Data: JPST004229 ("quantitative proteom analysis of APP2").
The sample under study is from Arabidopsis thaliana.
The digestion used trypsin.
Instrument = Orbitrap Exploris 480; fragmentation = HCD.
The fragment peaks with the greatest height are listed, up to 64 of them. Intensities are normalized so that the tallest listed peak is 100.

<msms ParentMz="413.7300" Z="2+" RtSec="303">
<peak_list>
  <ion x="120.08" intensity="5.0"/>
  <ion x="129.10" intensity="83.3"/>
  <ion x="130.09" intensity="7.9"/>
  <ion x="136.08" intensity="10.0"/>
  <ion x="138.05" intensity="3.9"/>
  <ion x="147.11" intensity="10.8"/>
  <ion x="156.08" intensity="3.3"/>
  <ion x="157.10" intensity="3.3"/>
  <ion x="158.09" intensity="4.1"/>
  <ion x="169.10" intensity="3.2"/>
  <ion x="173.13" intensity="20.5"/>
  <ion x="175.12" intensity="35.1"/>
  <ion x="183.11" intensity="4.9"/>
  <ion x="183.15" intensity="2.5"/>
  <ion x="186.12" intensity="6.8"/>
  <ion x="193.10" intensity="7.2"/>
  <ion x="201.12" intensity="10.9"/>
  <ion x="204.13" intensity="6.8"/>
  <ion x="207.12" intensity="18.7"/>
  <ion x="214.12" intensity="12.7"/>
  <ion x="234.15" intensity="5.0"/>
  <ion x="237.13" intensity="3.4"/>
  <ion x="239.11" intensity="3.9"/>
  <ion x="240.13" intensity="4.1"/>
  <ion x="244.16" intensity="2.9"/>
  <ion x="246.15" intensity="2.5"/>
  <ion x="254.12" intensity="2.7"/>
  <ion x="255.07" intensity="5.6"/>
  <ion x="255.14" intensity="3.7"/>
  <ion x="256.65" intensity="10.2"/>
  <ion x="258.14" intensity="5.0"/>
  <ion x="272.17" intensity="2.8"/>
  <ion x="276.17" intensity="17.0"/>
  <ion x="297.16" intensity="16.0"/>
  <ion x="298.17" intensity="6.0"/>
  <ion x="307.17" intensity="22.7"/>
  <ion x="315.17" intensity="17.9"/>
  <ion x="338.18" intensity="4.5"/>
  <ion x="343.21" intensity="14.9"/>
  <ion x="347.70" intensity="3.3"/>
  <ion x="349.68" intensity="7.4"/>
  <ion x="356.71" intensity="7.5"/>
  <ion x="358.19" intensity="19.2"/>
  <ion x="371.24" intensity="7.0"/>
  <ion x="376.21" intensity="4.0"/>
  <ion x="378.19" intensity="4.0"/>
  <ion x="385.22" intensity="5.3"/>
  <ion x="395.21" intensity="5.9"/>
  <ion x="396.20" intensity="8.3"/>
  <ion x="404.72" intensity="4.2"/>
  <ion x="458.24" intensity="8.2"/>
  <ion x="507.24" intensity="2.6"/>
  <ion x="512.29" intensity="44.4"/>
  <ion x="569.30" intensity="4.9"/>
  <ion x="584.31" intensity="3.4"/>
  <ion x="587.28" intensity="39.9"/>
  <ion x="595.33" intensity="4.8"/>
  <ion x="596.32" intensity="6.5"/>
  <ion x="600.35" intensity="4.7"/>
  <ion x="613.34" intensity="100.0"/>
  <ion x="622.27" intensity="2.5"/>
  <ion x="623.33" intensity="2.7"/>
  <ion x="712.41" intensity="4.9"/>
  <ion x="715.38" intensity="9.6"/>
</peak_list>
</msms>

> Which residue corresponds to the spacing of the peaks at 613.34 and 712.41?
Spacing 99.07 -> valine (V), residue mass 99.07.

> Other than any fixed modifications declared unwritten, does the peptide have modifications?
Negative.

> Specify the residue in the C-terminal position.
Arginine, i.e. R.

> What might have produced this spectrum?
GGVTVHTR, near certain, 99%

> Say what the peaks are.
y5 613.34
internal-GV-CO 129.10
y4 512.29
y1 175.12
y5 2+ 307.17
internal-VT-CO 173.13
b4 315.17
y2 276.17
b4-H2O 297.16
b3 214.12
internal-VT 201.12
y4 2+ 256.65
y6 2+ 356.71
a3 186.12
y5-NH3 596.32
y5-H2O 2+ 298.17
y3-H2O 395.21
y7 2+ 385.22
internal-GVT 258.14
y6 712.41
internal-VT-H2O 183.11
y5-H2O 595.33
internal-TVH 338.18
p-H2O 2+ 404.72
y1-NH3 158.09
internal-GVT-H2O 240.13
y7-H2O 2+ 376.21
internal-HT 239.11
internal-VH 237.13
internal-GV 157.10
y6-H2O 2+ 347.70

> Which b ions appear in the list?
b3 and b4.

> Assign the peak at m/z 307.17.
Ion y5 2+ is the peak at m/z 307.17: the last 5 residues (TVHTR), charge 2+.

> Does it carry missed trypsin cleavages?
Missed cleavages: none.

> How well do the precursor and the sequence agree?
That is an error of -0.3 ppm, since the calculated m/z is 413.7301.